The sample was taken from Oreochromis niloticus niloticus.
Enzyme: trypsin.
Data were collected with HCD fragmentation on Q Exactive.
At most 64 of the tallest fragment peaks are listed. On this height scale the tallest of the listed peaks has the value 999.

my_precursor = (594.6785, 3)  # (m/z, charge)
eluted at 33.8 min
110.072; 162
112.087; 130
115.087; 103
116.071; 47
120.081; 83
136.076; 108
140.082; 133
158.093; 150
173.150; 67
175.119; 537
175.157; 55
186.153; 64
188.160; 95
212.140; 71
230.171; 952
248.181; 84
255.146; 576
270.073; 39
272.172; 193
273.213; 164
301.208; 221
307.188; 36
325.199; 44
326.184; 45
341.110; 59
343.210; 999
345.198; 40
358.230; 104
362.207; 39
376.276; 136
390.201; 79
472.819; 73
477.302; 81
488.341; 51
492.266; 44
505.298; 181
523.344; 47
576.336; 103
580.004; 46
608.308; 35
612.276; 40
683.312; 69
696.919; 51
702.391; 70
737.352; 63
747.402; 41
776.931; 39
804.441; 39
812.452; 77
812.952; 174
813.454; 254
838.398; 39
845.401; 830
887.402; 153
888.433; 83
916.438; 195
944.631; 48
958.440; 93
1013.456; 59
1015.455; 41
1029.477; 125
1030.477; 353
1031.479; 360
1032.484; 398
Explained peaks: y1 +K(+229.16) at 376.276; y4 +PNK(+229.16) at 944.631; y4(2+) at 472.819; y5(2+) +T at 523.344; y8(2+) +FAE at 696.919; b1 +(+229.16)-C(+57.02) at 390.201; b3 +FA at 608.308; b4 +E at 737.352; b5 +T at 838.398; b7-18 at 1031.479; a1 at 362.207; imm. F at 120.081; cleaved tag at 230.171; b7-18 M+1 at 1032.484
Best hit: (+229.16)-C(+57.02)FAETPNK(+229.16)K(+229.16) (prob. 0.90)
PTMs: a TMT 6/10/11-plex tag on the N-terminus, carbamidomethylation on C1, a TMT 6/10/11-plex tag on K8 and a TMT 6/10/11-plex tag on K9 | Formula: C71[13C]12H135N16[15N]3O21S | Theoretical neutral mass: 1781.0114 Da | Precursor mass error: +1.3 ppm | Explained intensity: 24% | Bonds covered: 5 of 8 | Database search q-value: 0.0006 | Protein match: 116 kDa U5 small nuclear ribonucleoprotein component (EFTUD2, A0A669D5A0) | Location: 713-721 | Species: Oreochromis niloticus | Measured neutral mass: 1781.014 Da | Order not fixed by the main ion series: F2-A3, P6-K8